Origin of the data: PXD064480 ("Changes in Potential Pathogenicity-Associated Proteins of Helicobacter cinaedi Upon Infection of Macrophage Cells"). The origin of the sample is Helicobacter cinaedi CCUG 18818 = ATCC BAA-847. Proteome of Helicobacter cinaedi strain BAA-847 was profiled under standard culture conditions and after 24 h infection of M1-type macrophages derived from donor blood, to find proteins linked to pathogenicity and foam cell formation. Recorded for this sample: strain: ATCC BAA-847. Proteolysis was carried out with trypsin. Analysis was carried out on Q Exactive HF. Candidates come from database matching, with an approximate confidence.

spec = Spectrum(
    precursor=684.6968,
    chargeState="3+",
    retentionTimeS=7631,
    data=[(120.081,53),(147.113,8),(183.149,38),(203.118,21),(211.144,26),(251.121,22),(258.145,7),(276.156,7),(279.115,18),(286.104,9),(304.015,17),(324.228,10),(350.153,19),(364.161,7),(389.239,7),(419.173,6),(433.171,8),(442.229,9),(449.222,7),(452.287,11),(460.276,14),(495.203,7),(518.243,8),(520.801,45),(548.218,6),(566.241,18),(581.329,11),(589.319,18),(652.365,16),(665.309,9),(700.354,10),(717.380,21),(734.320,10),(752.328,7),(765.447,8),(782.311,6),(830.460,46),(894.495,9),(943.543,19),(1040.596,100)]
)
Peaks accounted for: 147.11 [y(1) +K] | 276.16 [y(2) +E] | 389.24 [y(3) +L] | 460.28 [y(4) +A] | 589.32 [y(5) +E] | 717.38 [y(6) +Q] | 830.46 [y(7) +L] | 943.54 [y(8) +L] | 1040.60 [y(9) +P] | 520.80 [y(9)(2+)] | 279.12 [b(2) +FM] | 350.15 [b(3) +A] | 449.22 [b(4) +V] | 752.33 [b(7) +SES] | 258.15 [y(2)-H2O] | 700.35 [y(6)-NH3] | 518.24 [b(5)-H2O] | 734.32 [b(7)-H2O] | 251.12 [a(2)] | 183.15 [int IP-CO] | 211.14 [int IP] | 324.23 [int IPL] | 442.23 [int LQEA] | 452.29 [int PLLQ] | 581.33 [int PLLQE] | 652.37 [int PLLQEA] | 120.08 [imm. F]
Possible peptides:
1. FMAVSESFIPLLQEALEK (confidence 99%)
Elemental formula: C95H150N20O28S | Monoisotopic mass: 2051.0649 Da | Mass error: +1.8 ppm | Cleavages seen: 13 of 17 | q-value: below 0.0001 | Observed mass: 2051.069 Da | Order not fixed by the main ion series: F1-M2, S5-S7, F8-I9